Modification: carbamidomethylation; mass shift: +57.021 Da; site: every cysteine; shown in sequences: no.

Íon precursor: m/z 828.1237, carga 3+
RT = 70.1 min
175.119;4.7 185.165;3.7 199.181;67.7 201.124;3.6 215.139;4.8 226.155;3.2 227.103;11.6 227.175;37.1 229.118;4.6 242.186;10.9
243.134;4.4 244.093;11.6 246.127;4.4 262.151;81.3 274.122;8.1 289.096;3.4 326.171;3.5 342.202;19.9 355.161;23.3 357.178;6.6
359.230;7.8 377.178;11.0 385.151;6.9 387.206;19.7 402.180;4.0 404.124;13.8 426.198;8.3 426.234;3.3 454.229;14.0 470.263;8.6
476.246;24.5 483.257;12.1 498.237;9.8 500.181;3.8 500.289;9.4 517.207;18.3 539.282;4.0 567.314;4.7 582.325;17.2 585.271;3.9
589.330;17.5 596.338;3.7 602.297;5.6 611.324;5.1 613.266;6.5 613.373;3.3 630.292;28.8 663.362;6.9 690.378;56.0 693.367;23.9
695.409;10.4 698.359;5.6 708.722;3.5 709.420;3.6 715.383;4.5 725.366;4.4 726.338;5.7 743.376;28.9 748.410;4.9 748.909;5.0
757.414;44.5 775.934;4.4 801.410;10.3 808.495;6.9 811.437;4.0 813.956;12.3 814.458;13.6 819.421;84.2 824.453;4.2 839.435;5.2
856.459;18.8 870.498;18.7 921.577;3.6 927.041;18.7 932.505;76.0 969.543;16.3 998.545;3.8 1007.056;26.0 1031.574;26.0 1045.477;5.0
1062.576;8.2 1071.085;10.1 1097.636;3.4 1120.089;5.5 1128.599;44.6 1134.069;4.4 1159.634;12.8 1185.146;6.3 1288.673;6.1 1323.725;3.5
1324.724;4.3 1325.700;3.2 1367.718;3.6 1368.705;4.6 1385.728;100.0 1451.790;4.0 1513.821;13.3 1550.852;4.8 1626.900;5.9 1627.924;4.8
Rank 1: LLDQCLLLKPEQVIETIVDSR
Estimated probability: 0.99
Precursor mass error: -0.8 ppm | Matched intensity: 89% | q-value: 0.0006 | Source protein: NAD-reducing hydrogenase HoxS subunit alpha (hoxF, P22317) | Protein positions: 196-216 | Precursor neutral mass: 2481.349 Da | Specificity: one end was not made by the enzyme
Explained peaks: 175.119 [y1+] | 199.181 [a2+] | 201.124 [internal LD-CO] | 215.139 [internal TI] | 226.155 [internal KP] | 227.103 [internal PE] | 227.175 [b2+] | 229.118 [internal LD] | 242.186 [internal LK] | 243.134 [internal IE] | 244.093 [internal DQ] | 246.127 [internal CL-CO] | 262.151 [y2+] | 274.122 [internal CL] | 289.096 [internal QC] | 342.202 [b3+] | 355.161 [internal PEQ] | 357.178 [internal LDQ] | 377.178 [y3+] | 387.206 [internal CLL] | 402.180 [internal QCL] | 404.124 [internal DQC] | 454.229 [internal PEQV] | 470.263 [b4+] | 476.246 [y4+] | 483.257 [internal KPEQ] | 500.289 [internal CLLL] | 517.207 [internal LDQC] | 567.314 [internal PEQVI] | 589.330 [y5+] | 602.297 [a5+] | 613.266 [b5-NH3+] | 630.292 [b5+] | 690.378 [y6+] | 693.367 [y12++] | 715.383 [a6+] | 725.366 [b6-H2O+] | 743.376 [b6+] | 748.410 [y13-H2O++] | 748.909 [y13-H2O++ isotope] | 757.414 [y13++] | 775.934 [b13++] | 801.410 [y7-H2O+] | 813.956 [y14++] | 814.458 [y14++ isotope] | 819.421 [y7+] | 839.435 [b7-NH3+] | 856.459 [b7+] | 870.498 [y15++] | 927.041 [y16++] | 932.505 [y8+] | 969.543 [b8+] | 998.545 [y17-NH3++] | 1007.056 [y17++] | 1031.574 [y9+] | 1062.576 [y18-NH3++] | 1071.085 [y18++] | 1097.636 [b9+] | 1120.089 [y19-NH3++] | 1128.599 [y19++] | 1159.634 [y10+] | 1185.146 [y20++] | 1288.673 [y11+] | 1323.725 [b11+] | 1324.724 [b11+ isotope] | 1367.718 [y12-H2O+] | 1368.705 [y12-NH3+] | 1385.728 [y12+] | 1451.790 [b12+] | 1513.821 [y13+] | 1550.852 [b13+] | 1626.900 [y14+]

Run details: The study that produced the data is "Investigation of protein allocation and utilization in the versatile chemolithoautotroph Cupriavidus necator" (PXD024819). The sample under study is from Cupriavidus necator H16. The proteins were cleaved with trypsin. Acquired on Q Exactive HF with HCD.